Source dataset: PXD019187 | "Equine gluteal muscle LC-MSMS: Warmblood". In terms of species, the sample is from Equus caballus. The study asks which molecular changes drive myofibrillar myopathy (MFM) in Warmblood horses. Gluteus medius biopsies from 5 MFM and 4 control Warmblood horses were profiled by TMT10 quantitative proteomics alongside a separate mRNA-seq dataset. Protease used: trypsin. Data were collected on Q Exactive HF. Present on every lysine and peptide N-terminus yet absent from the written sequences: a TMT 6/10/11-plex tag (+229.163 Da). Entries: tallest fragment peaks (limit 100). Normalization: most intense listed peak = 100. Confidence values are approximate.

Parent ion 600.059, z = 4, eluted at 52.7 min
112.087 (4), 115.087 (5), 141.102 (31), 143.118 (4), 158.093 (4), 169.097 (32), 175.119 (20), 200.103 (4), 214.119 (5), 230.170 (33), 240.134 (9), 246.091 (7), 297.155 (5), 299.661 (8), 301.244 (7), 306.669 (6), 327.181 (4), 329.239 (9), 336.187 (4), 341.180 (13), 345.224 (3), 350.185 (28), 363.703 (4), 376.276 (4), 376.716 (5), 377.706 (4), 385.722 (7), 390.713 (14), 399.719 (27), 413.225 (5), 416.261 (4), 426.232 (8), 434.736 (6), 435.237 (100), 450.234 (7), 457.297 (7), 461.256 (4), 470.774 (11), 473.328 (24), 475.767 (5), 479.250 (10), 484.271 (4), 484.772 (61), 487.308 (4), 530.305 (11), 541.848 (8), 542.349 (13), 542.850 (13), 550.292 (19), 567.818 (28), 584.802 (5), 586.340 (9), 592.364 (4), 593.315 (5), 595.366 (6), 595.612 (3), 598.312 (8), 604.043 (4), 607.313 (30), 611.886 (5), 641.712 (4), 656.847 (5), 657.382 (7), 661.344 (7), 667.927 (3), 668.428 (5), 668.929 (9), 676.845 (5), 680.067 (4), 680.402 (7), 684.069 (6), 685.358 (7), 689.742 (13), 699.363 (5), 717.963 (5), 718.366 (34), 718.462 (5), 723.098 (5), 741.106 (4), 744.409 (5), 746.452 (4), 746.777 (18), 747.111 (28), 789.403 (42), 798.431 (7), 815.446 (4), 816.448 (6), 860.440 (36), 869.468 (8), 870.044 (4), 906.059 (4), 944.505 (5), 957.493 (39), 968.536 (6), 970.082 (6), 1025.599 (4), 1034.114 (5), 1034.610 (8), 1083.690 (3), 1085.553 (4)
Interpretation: SGSHTVAVMNVGAPAAGMNAAVR (99%)
PTMs: only the fixed ones; Chemical formula: C97[13C]4H170N31[15N]O31S2; Calculated monoisotopic mass: 2396.2256 Da; Matched intensity: 63%; Bond coverage: 19 of 22; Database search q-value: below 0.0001; Protein match: ATP-dependent 6-phosphofructokinase, muscle type (PFKM, Q867C9); Protein positions: 398-420; Species: Equus caballus
Peak assignments: 175.119 [y(1)]; 345.224 [y(3)]; 416.261 [y(4)]; 530.305 [y(5)]; 661.344 [y(6)]; 718.366 [y(7)]; 789.403 [y(8)]; 860.440 [y(9)]; 957.493 [y(10)]; 479.250 [y(10)++]; 1085.553 [y(12)]; 461.256 [b(3)]; 598.312 [b(4)]; 299.661 [b(4)++]; 699.363 [b(5)]; 350.185 [b(5)++]; 798.431 [b(6)]; 399.719 [b(6)++]; 869.468 [b(7)]; 435.237 [b(7)++]; 968.536 [b(8)]; 484.772 [b(8)++]; 550.292 [b(9)++]; 607.313 [b(10)++]; 656.847 [b(11)++]; 685.358 [b(12)++]; 158.093 [y(1)-NH3]; 341.180 [b(5)-H2O++]; 390.713 [b(6)-H2O++]; 426.232 [b(7)-H2O++]; 475.767 [b(8)-H2O++]; 676.845 [b(12)-NH3++]; 141.102 [internal AP-CO]; 169.097 [internal AP]; 200.103 [internal AAG]; 214.119 [internal NV]; 240.134 [internal APA]; 246.091 [internal MN]; 297.155 [internal GAPA]; 112.087 [imm R-NH3]; 230.170 [intact tag]
Further peaks fit a co-eluting peptide: VQEASAQVLRPGVSLRPK/4 at m/z 599.11, with 376.276 [y(1)]; 457.297 [b(2)]; 473.328 [y(2)]; 586.340 [b(3)]; 657.382 [b(4)]; 744.409 [b(5)]; 815.446 [b(6)]